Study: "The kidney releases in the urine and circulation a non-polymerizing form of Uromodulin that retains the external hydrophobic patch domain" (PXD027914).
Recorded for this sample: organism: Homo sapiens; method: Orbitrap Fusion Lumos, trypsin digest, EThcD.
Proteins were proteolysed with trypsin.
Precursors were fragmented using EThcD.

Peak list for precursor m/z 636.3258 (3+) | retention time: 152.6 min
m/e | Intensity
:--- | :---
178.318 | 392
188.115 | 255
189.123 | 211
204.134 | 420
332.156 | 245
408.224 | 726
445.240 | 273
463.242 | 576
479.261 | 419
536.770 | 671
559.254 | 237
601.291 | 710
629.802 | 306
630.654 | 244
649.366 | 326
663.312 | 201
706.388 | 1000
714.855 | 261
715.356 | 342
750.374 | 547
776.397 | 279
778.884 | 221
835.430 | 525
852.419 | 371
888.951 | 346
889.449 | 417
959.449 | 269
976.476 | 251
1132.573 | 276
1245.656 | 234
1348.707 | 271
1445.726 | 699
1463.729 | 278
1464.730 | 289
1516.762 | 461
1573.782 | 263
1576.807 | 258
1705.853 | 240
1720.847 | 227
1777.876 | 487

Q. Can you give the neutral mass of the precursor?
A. Result 1905.956 Da; calc: (m/z − 1.00728) × 3.

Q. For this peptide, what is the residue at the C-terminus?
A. K (lysine).

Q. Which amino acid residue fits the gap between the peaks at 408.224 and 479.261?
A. Observed 71.037, residue mass 71.037, matched to alanine (A).

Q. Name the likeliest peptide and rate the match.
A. NAELMSLAEIEGGIAGFGK (prob. 0.99)

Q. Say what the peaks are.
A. y8 706.388 | y4 408.224 | c14 1445.726 | z5 463.242 | y9 835.430 | c18 1777.876 | c15 1516.762 | y2 204.134 | y5 479.261 | z18++ iso1 889.449 | z18++ 888.951 | y7 649.366 | z15+H 1464.730 | c7 776.397 | z15 1463.729 | z12 1132.573 | c4 445.240 | y14 1348.707 | b9 959.449 | c16 1573.782 | z16 1576.807 | z2 188.115 | c9 976.476 | c3 332.156 | precursor-NH3+++ 630.654 | z17 1705.853 | b5 559.254 | z13 1245.656 | c17 1720.847 | z2+H 189.123 | c6 663.312

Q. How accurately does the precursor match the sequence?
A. The m/z calculates to 636.3241, so the error is +2.6 ppm.